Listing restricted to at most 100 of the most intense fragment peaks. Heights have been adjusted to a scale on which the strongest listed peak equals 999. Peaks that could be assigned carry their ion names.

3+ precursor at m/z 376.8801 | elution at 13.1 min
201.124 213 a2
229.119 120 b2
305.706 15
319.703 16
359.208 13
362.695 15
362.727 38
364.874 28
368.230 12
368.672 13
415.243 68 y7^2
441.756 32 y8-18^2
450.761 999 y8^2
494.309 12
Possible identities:
- DIATVEQKPK (confidence 60%)
Precursor neutral mass: 1127.618 Da

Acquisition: The sample is from Staphylococcus aureus. Live cells labelled with biotinylated probes (2 µM) or DMSO, lysed in RIPA, streptavidin enrichment, on-bead trypsin digestion, C18 cleanup; nanoLC C18 60 min gradient, Orbitrap Exploris 480 DDA Top20; Proteome Discoverer 2.5. The sample: strain: USA300 JE2; material: cells; medium: tryptic soy agar with 100 mM MgCl2; time: 24 h growth; extract: streptavidin enrichment of probe-labelled proteins. Peptides were generated by digestion with trypsin. Fragmentation type: CID.